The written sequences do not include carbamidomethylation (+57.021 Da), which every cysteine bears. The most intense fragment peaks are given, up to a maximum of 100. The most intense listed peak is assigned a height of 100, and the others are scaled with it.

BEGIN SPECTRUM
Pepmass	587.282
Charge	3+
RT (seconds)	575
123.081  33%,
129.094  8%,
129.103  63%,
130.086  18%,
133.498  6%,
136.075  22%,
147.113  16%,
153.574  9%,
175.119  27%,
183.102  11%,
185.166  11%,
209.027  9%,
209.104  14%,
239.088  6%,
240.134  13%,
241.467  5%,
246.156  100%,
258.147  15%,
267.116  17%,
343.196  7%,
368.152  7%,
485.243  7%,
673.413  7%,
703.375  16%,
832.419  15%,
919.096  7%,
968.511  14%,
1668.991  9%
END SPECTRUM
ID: KEEM[Oxidation]GVTHETQLDAR
Confidence: probable
Mods: oxidation on M4
Cleavages seen: 6 of 14
Protein match: Pyruvate, phosphate dikinase (ppdK, A0A0K2GF53)
Residues: 165-179
Measured neutral mass: 1758.824 Da
Order not shown by the fragments: K1-E2, E3-T7, T10-D13
Ion assignments:
y1 175.12
b2-H2O 240.13
y2 246.16
b2 258.15
int TQL 343.20
y8^2 485.24
y6 703.38
y7 832.42

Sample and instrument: The material is from Nitrospira moscoviensis. Sample details: strain: M-1; genome: NZ_CP011801.1; material: cells; medium: NOB mineral salts medium with nitrite; setting: membrane bioreactor, steady state; extract: membrane protein fraction (DDM solubilised). The protein sample was treated with trypsin for digestion. The mass spectrometer used for acquisition was Q Exactive.